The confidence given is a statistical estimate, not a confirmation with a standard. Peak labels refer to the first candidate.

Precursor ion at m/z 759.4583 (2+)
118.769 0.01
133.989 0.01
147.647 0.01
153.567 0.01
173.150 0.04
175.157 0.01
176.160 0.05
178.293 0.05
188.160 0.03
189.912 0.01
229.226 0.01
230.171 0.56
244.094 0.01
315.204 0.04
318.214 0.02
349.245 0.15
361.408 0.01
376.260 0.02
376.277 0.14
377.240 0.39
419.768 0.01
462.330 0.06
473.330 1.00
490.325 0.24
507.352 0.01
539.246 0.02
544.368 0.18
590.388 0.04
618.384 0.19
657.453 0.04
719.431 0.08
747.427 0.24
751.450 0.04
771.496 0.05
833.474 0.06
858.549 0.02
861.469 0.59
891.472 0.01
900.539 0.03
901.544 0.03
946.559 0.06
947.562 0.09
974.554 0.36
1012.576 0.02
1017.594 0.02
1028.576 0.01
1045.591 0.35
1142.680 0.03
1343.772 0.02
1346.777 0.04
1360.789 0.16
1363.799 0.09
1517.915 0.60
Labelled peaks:
ion	m/z
whole tag	230.171
internal-EN	244.094
a_1	349.245
y_1	376.277
b_1	377.240
a_2	462.330
y_2	473.330
b_2	490.325
y_3	544.368
a_3	590.388
b_3	618.384
y_4	657.453
a_4	719.431
b_4	747.427
y_5	771.496
a_5	833.474
b_5	861.469
y_6	900.539
a_6	946.559
b_6	974.554
a_7	1017.594
b_7	1045.591
precursor	1517.915
Peptide: [+229.1629]-FLQENLAPK[+229.1629], almost certain, 99%
Monoisotopic mass: 1516.9019 Da | Precursor error: +0.1 ppm | Share of listed intensity explained: 85% | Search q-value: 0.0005 | Taxon: Mus musculus | Measured neutral mass: 1516.902 Da | Order not shown by the fragments: none

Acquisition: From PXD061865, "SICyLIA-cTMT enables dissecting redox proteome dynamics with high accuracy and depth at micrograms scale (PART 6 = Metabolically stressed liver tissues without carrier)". The biological source of the sample is Mus musculus. Sample conditions: strain: C57BL/6J background; material: liver; tmt channels: wild type and ob/ob mouse livers. The protease here was trypsin. Instrument used: Orbitrap Fusion Lumos. The software merged each recognised isotope cluster into one peak at charge 1.